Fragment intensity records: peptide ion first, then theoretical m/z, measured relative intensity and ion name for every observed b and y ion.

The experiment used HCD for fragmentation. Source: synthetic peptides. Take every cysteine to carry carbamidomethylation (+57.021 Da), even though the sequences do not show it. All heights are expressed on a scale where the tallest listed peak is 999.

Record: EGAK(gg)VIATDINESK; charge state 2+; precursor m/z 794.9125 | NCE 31
147.113 30 y1
187.071 20 b2
234.145 130 y2
258.108 20 b3
363.187 50 y3
477.230 190 y4
500.246 140 b4
590.314 160 y5
599.315 170 b5
666.362 160 y11++
701.880 30 y12++
705.341 130 y6
712.399 80 b6
730.391 20 y13++
783.436 40 b7
806.389 310 y7
877.426 769 y8
990.510 999 y9
999.511 20 b9
1089.579 549 y10
1112.595 10 b10
1331.717 20 y11

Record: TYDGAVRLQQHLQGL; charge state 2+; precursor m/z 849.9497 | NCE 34
132.102 110 y1
189.123 40 y2
265.118 160 b2
317.182 110 y3
380.145 70 b3
430.266 30 y4
502.762 30 b9++
508.204 30 b5
566.791 100 b10++
567.325 130 y5
635.320 679 b11++
660.381 80 y12++
691.862 250 b12++
755.892 270 b13++
763.373 120 b7
784.402 90 b14++
876.457 60 b8
1004.516 260 b9
1092.627 70 y9
1132.575 999 b10
1191.696 50 y10
1269.633 320 b11
1319.754 60 y12
1382.718 140 b12
1434.781 110 y13

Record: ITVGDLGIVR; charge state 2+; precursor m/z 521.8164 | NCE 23
175.119 40 y1
215.139 889 b2
274.187 50 y2
314.207 20 b3
371.229 40 b4
387.271 30 y3
414.751 350 y8++
444.293 210 y4
465.274 210 y9++
486.256 60 b5
557.377 130 y5
599.340 30 b6
672.404 110 y6
729.425 639 y7
828.494 999 y8
929.541 230 y9

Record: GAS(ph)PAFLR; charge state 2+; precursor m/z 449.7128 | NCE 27
129.066 80 b2
175.119 110 y1
288.203 100 y2
296.064 230 b3
302.184 739 y5++
435.271 639 y3
506.309 460 y4
603.361 999 y5
770.360 50 y6

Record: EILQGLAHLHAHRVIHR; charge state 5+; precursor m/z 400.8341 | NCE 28
175.119 447 y1
243.134 60 b2
296.847 30 y7+++
312.178 45 y2
340.719 60 y5++
342.534 149 y8+++
380.228 134 y9+++
409.249 224 y6++
425.262 45 y3
425.915 716 y10+++
431.743 75 b8++
444.767 403 y7++
449.594 924 y11+++
487.288 119 y12+++
488.285 15 b9++
506.296 879 y13+++
513.297 984 y8++
524.330 60 y4
548.982 15 y14+++
569.839 999 y9++
638.368 328 y10++
673.887 343 y11++
730.429 30 y12++
758.940 30 y13++

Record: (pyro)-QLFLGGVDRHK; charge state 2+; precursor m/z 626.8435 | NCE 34
147.113 90 y1
225.123 30 b2
284.172 70 y2
356.198 30 y6++
372.192 330 b3
384.709 190 y7++
440.273 180 y3
441.251 210 y8++
485.261 90 b9++
514.785 80 y9++
542.297 60 b5
553.791 10 b10++
555.300 120 y4
571.327 10 y10++
599.319 40 b6
654.368 60 y5
711.390 240 y6
768.411 999 y7
881.495 170 y8
969.515 70 b9
1028.564 20 y9
1106.574 40 b10

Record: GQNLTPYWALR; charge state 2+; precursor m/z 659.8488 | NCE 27
175.119 50 y1
186.087 300 b2
288.203 30 y2
300.130 280 b3
359.240 50 y3
403.221 40 y6++
413.214 100 b4
453.745 20 y7++
514.262 130 b5
545.319 40 y4
708.383 20 y5
805.436 999 y6
906.483 490 y7
1019.567 110 y8
1133.610 190 y9

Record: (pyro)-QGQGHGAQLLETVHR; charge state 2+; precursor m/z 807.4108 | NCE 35
169.061 10 b2
175.119 430 y1
297.119 120 b3
312.178 240 y2
354.141 30 b4
411.246 110 y3
430.704 20 b9++
491.200 500 b5
512.294 320 y4
548.221 480 b6
619.258 300 b7
630.844 270 y11++
641.337 280 y5
659.355 80 y12++
747.317 310 b8
754.421 360 y6
860.401 190 b9
867.505 320 y7
973.485 90 b10
995.563 310 y8
1066.600 310 y9
1102.528 80 b11
1123.622 999 y10
1203.575 20 b12
1260.681 40 y11
1302.644 20 b13
1317.702 20 y12
1439.703 20 b14

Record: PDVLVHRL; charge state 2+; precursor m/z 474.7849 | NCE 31
132.102 200 y1
213.087 999 b2
312.155 709 b3
425.262 549 y3
426.259 180 y7++
524.330 909 y4
637.414 749 y5
736.483 500 y6
851.510 739 y7